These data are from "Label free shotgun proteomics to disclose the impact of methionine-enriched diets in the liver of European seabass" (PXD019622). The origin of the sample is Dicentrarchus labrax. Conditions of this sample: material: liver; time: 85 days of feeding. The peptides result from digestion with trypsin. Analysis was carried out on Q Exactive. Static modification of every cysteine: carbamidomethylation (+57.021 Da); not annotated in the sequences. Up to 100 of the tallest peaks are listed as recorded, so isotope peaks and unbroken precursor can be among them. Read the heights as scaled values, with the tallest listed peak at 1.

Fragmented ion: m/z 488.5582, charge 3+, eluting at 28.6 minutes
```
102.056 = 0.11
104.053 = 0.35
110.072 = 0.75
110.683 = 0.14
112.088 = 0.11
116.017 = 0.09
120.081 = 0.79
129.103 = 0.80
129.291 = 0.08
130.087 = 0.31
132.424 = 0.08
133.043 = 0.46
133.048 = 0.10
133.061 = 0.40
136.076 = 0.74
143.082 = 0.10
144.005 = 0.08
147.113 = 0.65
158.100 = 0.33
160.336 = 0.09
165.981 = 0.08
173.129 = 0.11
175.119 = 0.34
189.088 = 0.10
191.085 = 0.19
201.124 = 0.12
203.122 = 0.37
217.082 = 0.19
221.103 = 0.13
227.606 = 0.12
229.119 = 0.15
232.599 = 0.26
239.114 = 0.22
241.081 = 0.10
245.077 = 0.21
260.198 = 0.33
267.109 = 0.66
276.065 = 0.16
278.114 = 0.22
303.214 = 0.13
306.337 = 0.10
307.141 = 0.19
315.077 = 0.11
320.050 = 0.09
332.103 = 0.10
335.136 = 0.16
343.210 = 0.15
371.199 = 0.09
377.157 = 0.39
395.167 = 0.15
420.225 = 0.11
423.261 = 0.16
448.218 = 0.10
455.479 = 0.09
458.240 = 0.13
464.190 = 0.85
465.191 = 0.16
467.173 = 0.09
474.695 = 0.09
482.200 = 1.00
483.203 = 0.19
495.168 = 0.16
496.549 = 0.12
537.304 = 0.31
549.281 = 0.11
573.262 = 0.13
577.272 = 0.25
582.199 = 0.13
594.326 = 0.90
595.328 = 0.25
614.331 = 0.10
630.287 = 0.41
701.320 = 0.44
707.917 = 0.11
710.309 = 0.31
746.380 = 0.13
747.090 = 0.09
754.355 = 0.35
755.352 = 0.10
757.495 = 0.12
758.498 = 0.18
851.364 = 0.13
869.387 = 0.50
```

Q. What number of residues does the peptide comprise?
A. The peptide has 13 residues.

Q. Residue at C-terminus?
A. The residue is lysine (K).

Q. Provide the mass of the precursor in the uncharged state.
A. Multiplying (m/z − 1.00728) by 3 gives a neutral mass of 1462.653 Da.

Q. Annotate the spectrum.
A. Imm-E = 102.056 | Imm-H = 110.072 | y(1)-H2O = 129.103 | y(1)-NH3 = 130.087 | Imm-C(cam) = 133.043 | Imm-Y = 136.076 | y(1) = 147.113 | int SI-CO = 173.129 | int SI = 201.124 | int ID = 229.119 | b(4)-H2O++ = 232.599 | a(2) = 239.114 | y(2) = 260.198 | b(2) = 267.109 | int DC = 276.065 | int GGY = 278.114 | int CGGG = 332.103 | int GGGY = 335.136 | b(3)-H2O = 377.157 | b(3) = 395.167 | y(3) = 423.261 | b(8)++ = 464.190 | b(4) = 482.200 | b(4) isotope = 483.203 | y(5) = 537.304 | b(5)-H2O = 577.272 | y(6) = 594.326 | y(6) isotope = 595.328 | b(6) = 710.309 | y(7) = 754.355 | y(7) isotope = 755.352 | y(8) = 869.387

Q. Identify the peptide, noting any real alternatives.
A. HEQSIDCGGGYIK
Certainty: 99%